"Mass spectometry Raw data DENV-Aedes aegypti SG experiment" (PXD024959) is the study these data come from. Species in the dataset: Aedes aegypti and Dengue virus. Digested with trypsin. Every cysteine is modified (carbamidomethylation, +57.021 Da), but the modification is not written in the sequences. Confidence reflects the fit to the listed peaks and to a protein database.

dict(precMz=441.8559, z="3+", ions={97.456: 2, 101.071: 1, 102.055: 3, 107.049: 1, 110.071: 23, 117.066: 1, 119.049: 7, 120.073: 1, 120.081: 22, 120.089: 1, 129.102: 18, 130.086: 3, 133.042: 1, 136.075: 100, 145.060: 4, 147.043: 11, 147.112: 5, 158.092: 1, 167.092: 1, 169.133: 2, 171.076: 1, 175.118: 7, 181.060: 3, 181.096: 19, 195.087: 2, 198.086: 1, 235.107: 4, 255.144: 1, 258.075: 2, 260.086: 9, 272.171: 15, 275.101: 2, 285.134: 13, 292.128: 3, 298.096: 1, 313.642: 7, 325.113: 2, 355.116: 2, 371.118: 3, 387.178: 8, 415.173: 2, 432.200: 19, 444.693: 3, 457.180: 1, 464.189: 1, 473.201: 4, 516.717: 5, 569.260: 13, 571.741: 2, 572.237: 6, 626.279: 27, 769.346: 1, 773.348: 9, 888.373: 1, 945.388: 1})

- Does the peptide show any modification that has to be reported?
  Negative.

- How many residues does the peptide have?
  11 residues long.

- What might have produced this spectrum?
  YQSGDFGHCPR (confidence 0.99)

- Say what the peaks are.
  immonium Q 101.071 | immonium H 110.071 | int. SG-CO 117.066 | immonium F 120.081 | immonium C(cam) 133.042 | immonium Y 136.075 | int. SG 145.060 | y1-NH3 158.092 | int. GH-CO 167.092 | y1 175.118 | int. GH 195.087 | y2-NH3 255.144 | int. SGD 260.086 | y2 272.171 | b2-NH3 275.101 | y4^2 285.134 | b2 292.128 | int. HC 298.096 | y5^2 313.642 | int. GHC 355.116 | y6^2 387.178 | y3-NH3 415.173 | y3 432.200 | y7^2 444.693 | int. DFGH 457.180 | y8^2 473.201 | y9^2 516.717 | y4 569.260 | y10-H2O^2 571.741 | y10-NH3^2 572.237 | y5 626.279 | y6 773.348 | y7 888.373 | y8 945.388

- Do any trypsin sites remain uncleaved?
  No missed cleavages.

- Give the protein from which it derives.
  Casein kinase II subunit beta (AaeL_AAEL017447, J9I020, Aedes aegypti), residues 106 to 116 (not unique: other genes encoding it, 1).